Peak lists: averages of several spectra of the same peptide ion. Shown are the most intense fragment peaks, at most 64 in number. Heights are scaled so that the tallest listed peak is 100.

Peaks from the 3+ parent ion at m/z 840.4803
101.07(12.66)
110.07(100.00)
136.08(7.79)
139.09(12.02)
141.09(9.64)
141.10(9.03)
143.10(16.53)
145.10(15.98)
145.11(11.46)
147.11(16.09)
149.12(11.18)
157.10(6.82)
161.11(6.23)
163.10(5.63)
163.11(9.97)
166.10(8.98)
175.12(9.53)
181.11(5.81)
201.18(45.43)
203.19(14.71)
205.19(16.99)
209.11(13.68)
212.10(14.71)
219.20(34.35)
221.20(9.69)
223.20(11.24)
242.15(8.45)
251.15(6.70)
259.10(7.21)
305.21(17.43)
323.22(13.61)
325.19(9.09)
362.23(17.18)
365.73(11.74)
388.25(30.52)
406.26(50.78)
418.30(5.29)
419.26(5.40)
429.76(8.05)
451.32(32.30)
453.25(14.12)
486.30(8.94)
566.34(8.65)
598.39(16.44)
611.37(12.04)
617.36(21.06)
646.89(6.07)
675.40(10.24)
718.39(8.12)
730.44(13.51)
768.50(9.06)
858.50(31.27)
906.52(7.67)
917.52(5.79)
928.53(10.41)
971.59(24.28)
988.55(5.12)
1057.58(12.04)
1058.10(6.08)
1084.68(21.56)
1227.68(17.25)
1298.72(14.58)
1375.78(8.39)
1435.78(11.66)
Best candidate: (+304.21)-TPNIQIIHAGLEC(+57.02)GLFK(+304.21)
Match confidence: confident
Modifications: an iTRAQ 8-plex tag on the N-terminus, carbamidomethylation on C13 and an iTRAQ 8-plex tag on K17
Chemical formula: C100[13C]14H187N29[15N]2O30S
Theoretical neutral mass: 2518.4191 Da
Explained intensity: 55%
Protein: Cytosol non-specific dipeptidase (pepD, P15288)
Residues: 422-438
Protein's organism: Escherichia coli
Residues the ladder does not order: P2-N3, G14-L15
Peak annotations:
  451.32 y1
  598.39 y2
  768.50 y4
  928.53 y5
  1057.58 y6
  1227.68 y8
  1298.72 y9
  1435.78 y10
  718.39 y10^2
  406.26 b1
  617.36 b3
  730.44 b4
  858.50 b5
  971.59 b6
  1084.68 b7
  611.37 b8^2
  646.89 b9^2
  675.40 b10^2
  181.11 internal HA-CO
  209.11 internal HA
  212.10 internal PN
  242.15 internal IQ
  251.15 internal IH
  325.19 internal PNI
  453.25 internal PNIQ
  566.34 internal PNIQI
  101.07 immonium Q
  110.07 immonium H
  305.21 tag ion

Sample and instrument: Source species: Escherichia coli. Peptides were fragmented with HCD.